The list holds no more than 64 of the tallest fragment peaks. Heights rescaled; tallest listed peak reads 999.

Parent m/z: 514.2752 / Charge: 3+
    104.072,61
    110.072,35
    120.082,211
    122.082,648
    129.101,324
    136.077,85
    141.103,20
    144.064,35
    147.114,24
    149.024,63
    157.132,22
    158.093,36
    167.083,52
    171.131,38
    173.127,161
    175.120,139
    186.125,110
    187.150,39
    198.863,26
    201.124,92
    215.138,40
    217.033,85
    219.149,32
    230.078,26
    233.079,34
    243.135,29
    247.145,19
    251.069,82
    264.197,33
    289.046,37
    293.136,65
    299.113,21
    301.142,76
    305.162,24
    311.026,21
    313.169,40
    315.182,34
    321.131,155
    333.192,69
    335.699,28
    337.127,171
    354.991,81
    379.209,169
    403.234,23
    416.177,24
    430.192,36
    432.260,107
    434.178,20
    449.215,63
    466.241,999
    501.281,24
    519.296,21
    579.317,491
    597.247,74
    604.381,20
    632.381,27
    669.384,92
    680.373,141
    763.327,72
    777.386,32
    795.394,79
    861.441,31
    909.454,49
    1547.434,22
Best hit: GKFVSLNDTISGFR
Certainty: confident
Alternative assignments: none in contention
Modifications: none
Formula: C69H109N19O21
Mass error: -0.5 ppm
Measured neutral mass: 1539.804 Da
Stretches of unproven order: G1-K2, G12-F13
Peak assignments: 175.120 -> y1; 379.209 -> y3; 466.241 -> y4; 579.317 -> y5; 680.373 -> y6; 795.394 -> y7; 909.454 -> y8; 186.125 -> b2; 333.192 -> b3; 432.260 -> b4; 519.296 -> b5; 632.381 -> b6; 861.441 -> b8; 158.093 -> y1-NH3; 305.162 -> y2-NH3; 449.215 -> y4-NH3; 777.386 -> y7-H2O; 315.182 -> b3-H2O; 501.281 -> b5-H2O; 604.381 -> a6; 173.127 -> int SL-CO; 201.124 -> int SL; 215.138 -> int TI; 219.149 -> int FV-CO; 230.078 -> int ND; 247.145 -> int FV; 430.192 -> int SLND; 120.082 -> F immonium

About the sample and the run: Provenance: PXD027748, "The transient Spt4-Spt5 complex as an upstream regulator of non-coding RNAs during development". Sampled organism(s): Paramecium tetraurelia. Sample conditions: material: whole-cell extract; time: beginning of sexual cycle (meiosis); medium: WGP medium, then starved; extract: anti-FLAG immunoprecipitate. Protease: trypsin. Instrument of acquisition: Q Exactive.